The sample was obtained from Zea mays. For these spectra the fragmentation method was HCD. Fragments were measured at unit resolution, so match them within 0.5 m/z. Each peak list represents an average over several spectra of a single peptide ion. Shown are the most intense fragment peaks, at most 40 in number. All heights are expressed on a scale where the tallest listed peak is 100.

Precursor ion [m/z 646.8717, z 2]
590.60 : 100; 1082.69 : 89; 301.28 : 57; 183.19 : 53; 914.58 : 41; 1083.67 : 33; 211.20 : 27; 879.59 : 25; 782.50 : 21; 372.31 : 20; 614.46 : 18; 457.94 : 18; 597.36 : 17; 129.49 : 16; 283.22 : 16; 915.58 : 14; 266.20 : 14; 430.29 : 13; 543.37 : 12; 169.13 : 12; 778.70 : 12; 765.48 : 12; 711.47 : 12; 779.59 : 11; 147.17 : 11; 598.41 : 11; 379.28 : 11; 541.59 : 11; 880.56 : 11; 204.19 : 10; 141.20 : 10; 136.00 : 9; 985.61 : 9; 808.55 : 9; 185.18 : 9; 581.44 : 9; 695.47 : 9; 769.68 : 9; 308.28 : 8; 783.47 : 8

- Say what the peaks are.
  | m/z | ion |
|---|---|
| 147.17 | y1 +K |
| 204.19 | y2 +G |
| 301.28 | y3 +P |
| 372.31 | y4 +A |
| 914.58 | y9 |
| 457.94 | y9++ |
| 985.61 | y10 +A |
| 1082.69 | y11 +P |
| 590.60 | y12++ +P |
| 211.20 | b2 +LP |
| 308.28 | b3 +P |
| 379.28 | b4 +A |
| 808.55 | b8 |
| 283.22 | y3-H2O |
| 614.46 | y6-H2O |
| 183.19 | a2 |
| 915.58 | y9 isotope |
| 1083.67 | y11 isotope |

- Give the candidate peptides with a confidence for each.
  * LPPAPANFIAPGK [0.99]

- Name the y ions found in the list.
  y1, y2, y3, y4, y9, y10, y11 and y12.

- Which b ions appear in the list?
  b2, b3, b4 and b8.